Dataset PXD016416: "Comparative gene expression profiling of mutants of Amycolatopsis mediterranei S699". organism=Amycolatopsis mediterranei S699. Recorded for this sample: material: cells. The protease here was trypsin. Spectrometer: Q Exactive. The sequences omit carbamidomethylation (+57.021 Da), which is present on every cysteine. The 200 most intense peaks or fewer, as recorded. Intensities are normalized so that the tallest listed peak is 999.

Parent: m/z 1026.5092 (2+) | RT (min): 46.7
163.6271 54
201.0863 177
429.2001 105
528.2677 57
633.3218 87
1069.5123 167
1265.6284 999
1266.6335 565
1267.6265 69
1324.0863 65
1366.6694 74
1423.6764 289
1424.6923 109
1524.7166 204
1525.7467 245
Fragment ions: 1069.5123 is y9, 1265.6284 is y11 +PV, 633.3218 is y11++, 1366.6694 is y12 +T, 1423.6764 is y13 +G, 201.0863 is b2 +AE, 429.2001 is b4 +ID, 528.2677 is b5 +V, 1266.6335 is y11 iso1, 1267.6265 is y11 iso2
Assignment: AEIDVTGTPVSCFSSQVVR (90%)
Formula: C87H142N24O31S; Monoisotopic mass: 2050.9994 Da; Precursor error: +2.2 ppm; Share of listed intensity explained: 79%; Backbone bonds with an ion: 7 of 18; From protein: Pyruvate dehydrogenase E1 component subunit beta (RAM_47270, A0A9R0UE81); Position in protein: 187-205; Organism: Amycolatopsis mediterranei; Precursor neutral mass: 2051.004 Da; Stretches of unproven order: A1-E2, I3-D4, P9-V10, S11-R19